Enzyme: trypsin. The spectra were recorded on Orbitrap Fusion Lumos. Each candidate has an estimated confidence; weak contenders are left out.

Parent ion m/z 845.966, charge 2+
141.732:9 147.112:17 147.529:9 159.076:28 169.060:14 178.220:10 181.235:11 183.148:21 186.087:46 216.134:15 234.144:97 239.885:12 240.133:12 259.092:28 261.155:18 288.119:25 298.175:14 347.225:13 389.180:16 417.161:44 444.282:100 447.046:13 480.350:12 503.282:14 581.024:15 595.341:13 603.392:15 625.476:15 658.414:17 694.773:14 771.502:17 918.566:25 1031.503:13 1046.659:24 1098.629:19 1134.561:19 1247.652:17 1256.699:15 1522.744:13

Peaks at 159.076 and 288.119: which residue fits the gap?
Delta = 129.043; match: glutamate (E) (residue mass 129.043).

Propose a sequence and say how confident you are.
SAEEVEKFITLPISK
Posterior probability: 99%

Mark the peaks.
147.112 is y1, 234.144 is y2, 347.225 is y3, 444.282 is y4, 658.414 is y6, 771.502 is y7, 918.566 is y8, 1046.659 is y9, 159.076 is b2, 288.119 is b3, 417.161 is b4, 1134.561 is b10, 1247.652 is b11, 216.134 is y2-H2O, 259.092 is internal-EE, 298.175 is internal-PIS

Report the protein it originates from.
Heavy metal efflux pump, CzcA family (Fjoh_4295, A5FBW1), residues 60 to 74.

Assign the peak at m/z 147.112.
Ion: y1. m/z: 147.112. Corresponds to the last residue (K), charge 1+.

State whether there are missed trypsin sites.
Missed sites: 1, after K7.